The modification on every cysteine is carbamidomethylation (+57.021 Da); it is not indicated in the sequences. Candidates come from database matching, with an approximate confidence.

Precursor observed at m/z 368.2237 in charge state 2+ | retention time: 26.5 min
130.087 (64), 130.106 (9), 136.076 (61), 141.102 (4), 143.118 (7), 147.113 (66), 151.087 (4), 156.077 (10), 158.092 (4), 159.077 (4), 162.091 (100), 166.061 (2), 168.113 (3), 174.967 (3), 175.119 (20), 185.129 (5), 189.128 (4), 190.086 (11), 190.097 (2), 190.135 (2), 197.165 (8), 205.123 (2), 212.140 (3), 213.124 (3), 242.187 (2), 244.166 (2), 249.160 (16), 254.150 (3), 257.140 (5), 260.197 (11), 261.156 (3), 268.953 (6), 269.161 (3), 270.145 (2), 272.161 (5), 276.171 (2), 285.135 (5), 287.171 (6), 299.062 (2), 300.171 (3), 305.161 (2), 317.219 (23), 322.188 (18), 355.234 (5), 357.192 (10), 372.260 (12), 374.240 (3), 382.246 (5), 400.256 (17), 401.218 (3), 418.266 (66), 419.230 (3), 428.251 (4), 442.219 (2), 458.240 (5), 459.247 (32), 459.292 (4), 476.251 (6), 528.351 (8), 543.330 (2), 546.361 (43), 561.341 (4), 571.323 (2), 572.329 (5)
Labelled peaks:
  130.09 y1-NH3
  147.11 y1
  242.19 y2-H2O
  254.15 int IGT-H2O
  260.20 y2
  272.16 int IGT
  300.17 b3-H2O
  317.22 y3
  400.26 y4-H2O
  401.22 b4-H2O
  418.27 y4
  419.23 b4
  458.24 b5-H2O
  476.25 b5
  571.32 b6-H2O
Candidate: FIGTGIK (0.98)
Mods: none; Formula: C35H58N8O9; Calculated mass: 734.4327 Da; Error: +0.2 ppm; Bonds covered: 4 of 6; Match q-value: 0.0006; Species: Equus caballus; Observed mass: 734.433 Da; Residues whose order the peaks leave open: F1-G3

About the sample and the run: Source species: Equus caballus. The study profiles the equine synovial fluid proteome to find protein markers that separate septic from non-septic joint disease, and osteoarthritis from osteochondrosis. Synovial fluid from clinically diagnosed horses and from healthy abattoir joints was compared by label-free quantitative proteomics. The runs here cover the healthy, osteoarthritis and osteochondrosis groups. Sample details: material: synovial fluid; health: healthy; collection: post mortem, abattoir; extract: ProteoMiner low-abundance protein enrichment, on-bead tryptic digest. Digested with trypsin. MS instrument: Q Exactive.